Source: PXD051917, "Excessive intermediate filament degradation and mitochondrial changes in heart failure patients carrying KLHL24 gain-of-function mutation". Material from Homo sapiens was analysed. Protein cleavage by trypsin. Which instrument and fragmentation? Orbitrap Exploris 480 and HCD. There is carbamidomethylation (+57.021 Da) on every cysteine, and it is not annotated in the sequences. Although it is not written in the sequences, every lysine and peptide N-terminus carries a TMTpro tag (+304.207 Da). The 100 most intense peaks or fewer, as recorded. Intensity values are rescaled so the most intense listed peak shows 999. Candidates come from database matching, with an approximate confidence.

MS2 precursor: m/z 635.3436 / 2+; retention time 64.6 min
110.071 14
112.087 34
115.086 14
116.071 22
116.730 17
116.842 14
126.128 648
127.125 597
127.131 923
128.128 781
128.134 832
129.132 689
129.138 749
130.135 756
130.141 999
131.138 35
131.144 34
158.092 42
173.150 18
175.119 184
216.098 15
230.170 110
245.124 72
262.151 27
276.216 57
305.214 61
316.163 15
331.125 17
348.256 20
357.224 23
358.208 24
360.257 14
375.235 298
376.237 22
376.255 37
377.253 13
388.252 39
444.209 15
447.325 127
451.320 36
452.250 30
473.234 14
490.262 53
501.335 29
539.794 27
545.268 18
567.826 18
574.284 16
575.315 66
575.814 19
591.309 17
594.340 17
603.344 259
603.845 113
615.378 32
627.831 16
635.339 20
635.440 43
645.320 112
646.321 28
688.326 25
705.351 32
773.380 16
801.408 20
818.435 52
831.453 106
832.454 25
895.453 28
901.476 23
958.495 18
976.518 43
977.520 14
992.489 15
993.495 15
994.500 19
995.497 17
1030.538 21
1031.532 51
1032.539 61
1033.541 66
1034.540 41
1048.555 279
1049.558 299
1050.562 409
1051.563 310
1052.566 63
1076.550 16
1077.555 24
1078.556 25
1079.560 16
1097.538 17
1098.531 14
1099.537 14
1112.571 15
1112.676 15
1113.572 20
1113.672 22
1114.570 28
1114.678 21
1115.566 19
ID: M(+15.99)INTDLSR
Estimated confidence: 99%
Molecular formula: C46[13C]7H93N13[15N]2O18S | Monoisotopic mass: 1268.6719 Da | Intensity explained: 75% | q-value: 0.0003 | Organism: Homo sapiens | Precursor neutral mass: 1268.673 Da | Order taken from the database: none
Identified fragments:
112.087: imm R-NH3
126.128: reporter ion
127.125: reporter ion
127.131: reporter ion
128.128: reporter ion
128.134: reporter ion
129.132: reporter ion
129.138: reporter ion
130.135: reporter ion
130.141: reporter ion
131.138: reporter ion
131.144: reporter ion
158.092: y1-NH3
175.119: y1
245.124: y2-NH3
262.151: y2
305.214: intact tag
331.125: NTD internal
357.224: y3-H2O
358.208: y3-NH3
375.235: y3
376.237: y3 M+1
444.209: INTD internal
452.250: b1
473.234: y4-NH3
490.262: y4
501.335: b2-CH4SO
574.284: y5-NH3
591.309: y5
603.344: parent-CH4SO^2
603.845: parent-CH4SO^2 M+1
615.378: b3-CH4SO
635.339: parent^2
688.326: y6-NH3
705.351: y6
801.408: y7-NH3
818.435: y7
831.453: b5-CH4SO
832.454: b5-CH4SO M+1
895.453: b5
1077.555: b7-H2O
1078.556: b7-H2O M+1
1079.560: b7-H2O M+2